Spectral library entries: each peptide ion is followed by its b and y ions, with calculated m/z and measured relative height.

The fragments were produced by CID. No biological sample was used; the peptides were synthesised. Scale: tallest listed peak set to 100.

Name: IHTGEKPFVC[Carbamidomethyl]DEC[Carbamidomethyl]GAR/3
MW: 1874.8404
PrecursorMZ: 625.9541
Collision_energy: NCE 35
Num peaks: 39
175.119 1 y1
176.603 1 b3++
205.113 1 b4++
246.156 1 y2
251.150 21 b2
269.635 1 b5++
303.178 1 y3
352.198 3 b3
354.142 1 y6++
382.208 1 b7++
409.219 1 b4
434.158 1 y7++
455.743 1 b8++
463.208 2 y4
483.692 1 y8++
505.277 1 b9++
538.262 1 b5
585.292 1 b10++
592.251 6 y5
605.753 6 y10++
642.806 1 b11++
666.357 1 b6
669.800 4 y11++
707.278 4 y6
707.327 4 b12++
734.321 1 y12++
762.832 29 y13++
813.356 100 y14++
815.853 1 b14++
851.372 1 b15++
867.308 6 y7
881.885 1 y15++
910.478 1 b8
966.377 2 y8
1009.547 1 b9
1113.445 1 y9
1210.498 3 y10
1338.593 1 y11
1413.647 1 b12

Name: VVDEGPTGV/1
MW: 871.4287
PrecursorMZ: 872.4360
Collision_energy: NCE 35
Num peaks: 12
276.155 2 y3
314.171 1 b3
373.208 83 y4
430.230 92 y5
443.214 3 b4
500.235 19 b5
559.272 42 y6
597.288 4 b6
674.299 100 y7
698.336 52 b7
755.357 75 b8
773.368 9 y8

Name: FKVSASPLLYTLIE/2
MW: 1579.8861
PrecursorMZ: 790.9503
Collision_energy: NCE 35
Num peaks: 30
261.145 27 y2
276.171 16 b2
374.229 7 y3
375.239 7 b3
462.271 6 b4
472.284 2 b9++
475.276 25 y4
533.308 36 b5
553.816 2 b10++
604.340 25 b11++
620.340 87 b6
638.340 75 y5
660.882 44 b12++
717.393 95 b7
717.416 95 y13++
717.424 95 b13++
751.424 14 y6
830.477 30 b8
864.508 2 y7
943.561 100 b9
961.560 70 y8
1048.593 38 y9
1106.625 76 b10
1119.630 4 y10
1206.662 11 y11
1207.672 36 b11
1305.730 23 y12
1320.756 93 b12
1433.825 8 y13
1433.840 8 b13

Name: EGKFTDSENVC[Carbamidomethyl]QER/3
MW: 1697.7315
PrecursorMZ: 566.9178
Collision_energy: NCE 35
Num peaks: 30
175.119 7 y1
187.071 1 b2
216.614 1 y3++
296.629 15 y4++
304.162 10 y2
315.166 4 b3
346.163 10 y5++
403.185 23 y6++
432.220 22 y3
447.696 5 b8++
462.235 1 b4
467.706 4 y7++
504.717 23 b9++
511.222 6 y8++
554.251 56 b10++
592.251 100 y4
619.259 1 y10++
634.267 5 b11++
678.309 2 b6
691.319 22 y5
756.841 4 y12++
762.817 10 b13++
765.341 2 b7
805.362 17 y6
894.384 6 b8
934.405 1 y7
1008.427 5 b9
1021.437 1 y8
1107.495 2 b10
1267.526 1 b11

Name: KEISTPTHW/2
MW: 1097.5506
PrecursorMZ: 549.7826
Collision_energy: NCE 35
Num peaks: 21
205.097 14 y1
258.145 11 b2
280.158 1 b5++
321.156 1 y5++
342.156 31 y2
364.672 2 y6++
371.229 27 b3
379.208 1 b7++
421.214 2 y7++
443.204 5 y3
447.738 73 b8++
458.261 11 b4
540.257 100 y4
559.309 17 b5
641.304 23 y5
656.361 3 b6
728.336 53 y6
757.409 37 b7
841.420 85 y7
894.468 43 b8
970.463 89 y8

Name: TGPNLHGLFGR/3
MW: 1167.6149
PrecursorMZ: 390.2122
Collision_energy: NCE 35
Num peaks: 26
159.076 12 b2
175.119 1 y1
190.108 1 y3++
232.140 2 y2
246.650 1 y4++
256.129 1 b3
275.161 1 y5++
310.661 4 b6++
339.172 1 b7++
343.690 3 y6++
370.172 1 b4
379.209 6 y3
395.714 1 b8++
400.232 2 y7++
457.254 5 y8++
469.248 1 b9++
483.256 1 b5
492.293 1 y4
505.780 100 y9++
534.291 29 y10++
549.314 6 y5
620.315 1 b6
677.337 1 b7
686.373 1 y6
799.457 1 y7
913.500 1 y8